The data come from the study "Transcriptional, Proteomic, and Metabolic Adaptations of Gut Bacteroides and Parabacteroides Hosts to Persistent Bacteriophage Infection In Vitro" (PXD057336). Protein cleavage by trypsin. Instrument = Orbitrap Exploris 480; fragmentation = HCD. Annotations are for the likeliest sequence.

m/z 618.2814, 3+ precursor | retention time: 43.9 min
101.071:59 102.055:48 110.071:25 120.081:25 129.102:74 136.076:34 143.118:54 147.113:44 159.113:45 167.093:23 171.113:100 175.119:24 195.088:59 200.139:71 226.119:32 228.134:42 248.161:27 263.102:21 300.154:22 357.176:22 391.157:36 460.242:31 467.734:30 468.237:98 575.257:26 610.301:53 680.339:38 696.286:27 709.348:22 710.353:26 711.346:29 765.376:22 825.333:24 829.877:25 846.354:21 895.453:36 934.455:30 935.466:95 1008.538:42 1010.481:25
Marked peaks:
  175.119 y(1) +R
  765.376 y(6)
  829.877 y(13)++
  195.088 b(2) +GH
  167.093 a(2)
  101.071 Q immonium
  102.055 E immonium
  110.071 H immonium
  120.081 F immonium
  136.076 Y immonium
Best candidate: GHEELYAC[Carbamidomethyl]QFKEEGR
Conf.: uncertain
Also possible: ENGSNTLGHESTGTYGTK (outside chance)
The fragments do not clearly separate these candidates.